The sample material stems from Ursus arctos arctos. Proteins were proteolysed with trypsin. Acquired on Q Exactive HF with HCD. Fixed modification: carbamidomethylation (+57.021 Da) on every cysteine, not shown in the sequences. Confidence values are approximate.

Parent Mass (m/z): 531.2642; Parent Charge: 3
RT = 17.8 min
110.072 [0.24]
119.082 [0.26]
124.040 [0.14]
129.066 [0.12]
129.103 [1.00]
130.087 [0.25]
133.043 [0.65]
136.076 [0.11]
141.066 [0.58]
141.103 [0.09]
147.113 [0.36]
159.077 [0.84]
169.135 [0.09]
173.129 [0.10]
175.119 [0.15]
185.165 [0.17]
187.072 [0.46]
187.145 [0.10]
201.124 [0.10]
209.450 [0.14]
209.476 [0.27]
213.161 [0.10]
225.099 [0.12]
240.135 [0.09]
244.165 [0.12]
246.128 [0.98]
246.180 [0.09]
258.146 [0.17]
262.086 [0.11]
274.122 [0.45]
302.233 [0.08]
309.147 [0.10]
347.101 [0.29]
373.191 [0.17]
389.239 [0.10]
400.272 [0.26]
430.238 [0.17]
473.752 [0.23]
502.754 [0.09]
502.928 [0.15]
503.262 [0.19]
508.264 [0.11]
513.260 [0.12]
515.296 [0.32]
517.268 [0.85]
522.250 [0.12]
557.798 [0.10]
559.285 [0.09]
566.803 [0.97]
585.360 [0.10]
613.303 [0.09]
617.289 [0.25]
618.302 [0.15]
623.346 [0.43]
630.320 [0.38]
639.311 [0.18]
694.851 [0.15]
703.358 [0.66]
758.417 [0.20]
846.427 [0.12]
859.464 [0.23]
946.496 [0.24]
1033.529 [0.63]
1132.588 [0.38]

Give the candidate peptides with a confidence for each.
1) GECIVSSTKDDRPK (99%)

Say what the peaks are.
129.103  y1-H2O
130.087  y1-NH3
133.043  immonium C(cam)
147.113  y1
159.077  a2
185.165  internal-IV-CO
187.072  b2
213.161  internal-IV
244.165  y2
246.128  internal-CI-CO
274.122  internal-CI
347.101  b3
373.191  internal-CIV
400.272  y3
430.238  y7++
473.752  y8++
508.264  y9-H2O++
515.296  y4
517.268  y9++
557.798  y10-H2O++
566.803  y10++
623.346  y11++
630.320  y5
694.851  y12-NH3++
703.358  y12++
758.417  y6
859.464  y7
946.496  y8
1033.529  y9
1132.588  y10